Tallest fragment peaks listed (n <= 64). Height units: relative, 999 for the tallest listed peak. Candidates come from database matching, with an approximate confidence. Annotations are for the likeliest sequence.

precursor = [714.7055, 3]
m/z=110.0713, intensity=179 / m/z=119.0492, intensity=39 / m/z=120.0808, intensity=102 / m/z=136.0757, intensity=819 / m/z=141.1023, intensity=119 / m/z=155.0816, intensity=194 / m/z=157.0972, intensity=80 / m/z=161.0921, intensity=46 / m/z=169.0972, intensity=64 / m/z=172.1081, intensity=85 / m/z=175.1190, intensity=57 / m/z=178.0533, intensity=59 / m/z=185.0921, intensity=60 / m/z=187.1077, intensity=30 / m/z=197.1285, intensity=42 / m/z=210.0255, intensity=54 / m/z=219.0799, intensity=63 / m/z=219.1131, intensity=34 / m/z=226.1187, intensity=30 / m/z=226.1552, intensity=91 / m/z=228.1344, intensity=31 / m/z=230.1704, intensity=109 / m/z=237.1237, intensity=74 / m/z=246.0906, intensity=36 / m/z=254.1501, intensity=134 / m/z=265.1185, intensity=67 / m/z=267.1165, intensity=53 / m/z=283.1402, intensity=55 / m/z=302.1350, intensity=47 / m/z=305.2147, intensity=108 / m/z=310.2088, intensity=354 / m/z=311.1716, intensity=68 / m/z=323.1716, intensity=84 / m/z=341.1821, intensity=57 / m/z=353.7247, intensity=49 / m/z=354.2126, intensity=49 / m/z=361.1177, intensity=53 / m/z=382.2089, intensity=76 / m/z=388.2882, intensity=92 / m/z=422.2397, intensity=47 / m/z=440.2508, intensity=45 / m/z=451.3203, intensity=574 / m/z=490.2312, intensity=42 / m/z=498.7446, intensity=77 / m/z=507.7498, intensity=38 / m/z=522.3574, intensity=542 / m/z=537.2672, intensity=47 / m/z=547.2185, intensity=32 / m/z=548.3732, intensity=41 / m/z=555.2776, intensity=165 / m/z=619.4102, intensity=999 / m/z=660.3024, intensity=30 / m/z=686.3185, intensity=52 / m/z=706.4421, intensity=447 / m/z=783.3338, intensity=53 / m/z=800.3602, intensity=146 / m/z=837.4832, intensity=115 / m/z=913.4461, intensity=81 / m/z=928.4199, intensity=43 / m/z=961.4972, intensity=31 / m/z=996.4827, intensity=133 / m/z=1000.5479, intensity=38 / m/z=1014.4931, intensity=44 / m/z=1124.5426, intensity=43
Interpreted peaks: Y immonium at 136.0757 | int. AP-CO at 141.1023 | int. PG at 155.0816 | int. GV at 157.0972 | int. AP at 169.0972 | int. SP at 185.0921 | int. VS at 187.1077 | int. MS at 219.0799 | b3 at 226.1187 | int. NI at 228.1344 | int. TY-CO at 237.1237 | int. MN at 246.0906 | int. PGV at 254.1501 | int. TY at 265.1185 | b4 at 283.1402 | int. SVD at 302.1350 | intact tag at 305.2147 | y3²⁺ at 310.2088 | int. PGVS at 341.1821 | y4²⁺ at 353.7247 | a5 at 354.2126 | int. DMN at 361.1177 | b5 at 382.2089 | int. PGVSV at 440.2508 | y1 at 451.3203 | y2 at 522.3574 | int. PGVSVD at 555.2776 | y3 at 619.4102 | y4 at 706.4421 | y5 at 837.4832 | b10 at 928.4199 | y6 at 1000.5479 | b12-H2O at 1124.5426
Best match: GAPGVSVDMNITYMSPAK(+304.21)
Posterior probability: 99%
Elemental formula: C87[13C]7H153N21[15N]2O29S2
Error: +5.8 ppm
Cleavages seen: 10 of 17
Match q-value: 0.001
Source protein: Acyl-coenzyme A thioesterase 13 (Acot13, Q9CQR4)
Precursor neutral mass: 2141.095 Da
Residues whose order the peaks leave open: G1-P3, S6-N10, I11-T12

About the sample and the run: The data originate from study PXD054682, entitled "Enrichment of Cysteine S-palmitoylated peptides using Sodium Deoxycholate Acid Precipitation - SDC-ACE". The study covers Acyrthosiphon pisum and Mus musculus. Sample conditions: material: tissue membrane protein fraction (pooled TMT mix of six tissues); tmt channels: kidney, heart, brain, liver, brown adipose tissue, white adipose tissue (2 replicates each), tissue mixture; extract: SDC-ACE enriched de-palmitoylated peptides; method: TMTpro labelling, high pH RP fractionation, Orbitrap Exploris 480, HCD; fraction: high pH fraction 04. Proteolytic enzyme: trypsin. Fragment ions were generated by HCD.